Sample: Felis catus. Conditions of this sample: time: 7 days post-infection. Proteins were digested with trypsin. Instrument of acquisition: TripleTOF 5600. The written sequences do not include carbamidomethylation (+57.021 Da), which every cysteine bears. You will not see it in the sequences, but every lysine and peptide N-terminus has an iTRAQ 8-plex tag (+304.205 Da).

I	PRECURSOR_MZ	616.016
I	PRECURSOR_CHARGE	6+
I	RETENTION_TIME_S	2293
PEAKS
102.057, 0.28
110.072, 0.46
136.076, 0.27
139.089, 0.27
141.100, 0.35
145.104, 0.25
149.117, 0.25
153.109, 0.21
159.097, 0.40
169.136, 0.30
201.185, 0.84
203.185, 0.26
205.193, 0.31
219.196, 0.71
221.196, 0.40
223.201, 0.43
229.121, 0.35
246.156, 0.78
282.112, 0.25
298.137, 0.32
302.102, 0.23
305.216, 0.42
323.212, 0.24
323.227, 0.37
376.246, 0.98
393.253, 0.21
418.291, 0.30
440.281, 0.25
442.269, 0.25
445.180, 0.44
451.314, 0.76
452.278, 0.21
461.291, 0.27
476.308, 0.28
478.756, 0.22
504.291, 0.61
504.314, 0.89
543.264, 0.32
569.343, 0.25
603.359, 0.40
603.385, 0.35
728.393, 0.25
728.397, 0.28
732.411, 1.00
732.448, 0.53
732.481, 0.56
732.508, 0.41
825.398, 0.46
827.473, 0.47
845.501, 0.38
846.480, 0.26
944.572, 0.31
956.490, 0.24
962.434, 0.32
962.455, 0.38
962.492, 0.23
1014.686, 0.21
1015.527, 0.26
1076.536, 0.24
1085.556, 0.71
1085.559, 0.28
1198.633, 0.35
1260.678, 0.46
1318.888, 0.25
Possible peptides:
- AQVEIVTDGEEPAEM(ox)IQVLGPKPALK - fairly confident
Source protein: Gelsolin-like domain-containing protein (CAPG, A0ABI7W0S4)
Taxon: Felis catus
Measured neutral mass: 3690.052 Da
Peak annotations:
mz,ion
298.137,internal EPA
376.246,b1
451.314,y1
476.308,a2
504.314,b2
603.385,b3
732.411,b4
732.481,y4
845.501,b5
944.572,b6
1318.888,y7